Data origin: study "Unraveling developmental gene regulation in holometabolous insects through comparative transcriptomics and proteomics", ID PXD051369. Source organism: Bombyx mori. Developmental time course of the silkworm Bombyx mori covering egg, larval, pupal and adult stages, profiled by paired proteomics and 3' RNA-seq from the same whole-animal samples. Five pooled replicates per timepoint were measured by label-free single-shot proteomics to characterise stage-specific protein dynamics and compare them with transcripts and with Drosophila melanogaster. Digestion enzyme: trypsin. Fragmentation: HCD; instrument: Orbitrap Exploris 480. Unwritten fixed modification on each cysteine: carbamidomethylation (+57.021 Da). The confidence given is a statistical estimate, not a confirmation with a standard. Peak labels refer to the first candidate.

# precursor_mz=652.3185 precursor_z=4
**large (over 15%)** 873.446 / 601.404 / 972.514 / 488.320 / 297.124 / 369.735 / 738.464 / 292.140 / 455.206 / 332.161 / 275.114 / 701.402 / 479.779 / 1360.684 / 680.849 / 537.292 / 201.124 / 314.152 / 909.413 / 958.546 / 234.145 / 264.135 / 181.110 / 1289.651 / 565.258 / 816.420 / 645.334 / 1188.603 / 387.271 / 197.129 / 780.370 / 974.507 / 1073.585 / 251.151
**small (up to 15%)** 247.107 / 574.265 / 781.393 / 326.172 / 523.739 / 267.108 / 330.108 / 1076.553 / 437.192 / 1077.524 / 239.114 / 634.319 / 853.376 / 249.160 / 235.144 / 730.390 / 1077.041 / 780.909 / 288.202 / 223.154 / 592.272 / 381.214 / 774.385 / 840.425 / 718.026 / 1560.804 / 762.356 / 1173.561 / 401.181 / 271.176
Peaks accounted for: y2 (288.202); y3 (387.271); y4 (488.320); y5 (601.404); y6 (738.464); y6²⁺ (369.735); y8 (958.546); y8²⁺ (479.779); y9 (1073.585); y9²⁺ (537.292); y10 (1188.603); y11 (1289.651); y11²⁺ (645.334); y12 (1360.684); y12²⁺ (680.849); y13²⁺ (730.390); y14 (1560.804); y14²⁺ (780.909); y19²⁺ (1076.553); y19³⁺ (718.026); b2 (292.140); b3 (455.206); b5²⁺ (326.172); b6 (780.370); b7 (909.413); b8²⁺ (523.739); b9²⁺ (574.265); b15²⁺ (853.376); y2-NH3 (271.176); y15-H2O²⁺ (840.425); b2-NH3 (275.114); b3-H2O (437.192); b6-H2O (762.356); b9-H2O²⁺ (565.258); int. PV (197.129); int. TV (201.124); int. HL-CO (223.154); int. HT (239.114); int. HL (251.151); int. EH (267.108); int. PVEEH (592.272)
Likeliest peptide: (+26.02)-HQYPVEEHTVATDDGYHLTVLR
Posterior probability: 0.75
Neutral mass: 2605.245 Da